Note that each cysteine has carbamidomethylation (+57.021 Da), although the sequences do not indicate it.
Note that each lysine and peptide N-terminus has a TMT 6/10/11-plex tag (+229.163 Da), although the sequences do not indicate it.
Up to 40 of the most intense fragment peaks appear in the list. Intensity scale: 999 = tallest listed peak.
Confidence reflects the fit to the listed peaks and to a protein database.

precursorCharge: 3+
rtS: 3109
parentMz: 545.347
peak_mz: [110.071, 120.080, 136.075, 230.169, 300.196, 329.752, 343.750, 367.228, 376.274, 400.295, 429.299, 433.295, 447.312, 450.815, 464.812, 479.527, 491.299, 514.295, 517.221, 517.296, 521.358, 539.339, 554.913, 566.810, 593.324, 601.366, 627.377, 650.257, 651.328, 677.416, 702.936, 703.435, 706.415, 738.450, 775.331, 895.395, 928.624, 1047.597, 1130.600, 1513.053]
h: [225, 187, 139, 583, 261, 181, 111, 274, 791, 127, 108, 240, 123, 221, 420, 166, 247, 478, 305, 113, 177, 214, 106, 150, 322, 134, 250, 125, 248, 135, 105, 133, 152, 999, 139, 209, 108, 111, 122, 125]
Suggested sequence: KVLELCGK (0.99)
Calculated mass: 1633.0205 Da | Matched intensity: 37% | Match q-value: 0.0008 | Protein: ES1 protein homolog, mitochondrial (A0ABI7YWJ1) | Residues: 226-233 | Taxon: Felis catus | Neutral mass: 1633.019 Da | Order not fixed by the main ion series: none
Explained peaks: 230.169 = whole tag, 343.750 = b2++, 376.274 = y1, 400.295 = b3++, 433.295 = y2, 464.812 = b4++, 521.358 = b5++, 539.339 = p-H2O+++, 593.324 = y3, 601.366 = b6++, 706.415 = y4, 928.624 = b4, 1047.597 = y7

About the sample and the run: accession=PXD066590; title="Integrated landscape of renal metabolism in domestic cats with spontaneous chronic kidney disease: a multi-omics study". The sample comes from Felis catus. Sample conditions: material: kidney medulla. The protein sample was treated with trypsin for digestion. The instrument used was Orbitrap Fusion Lumos.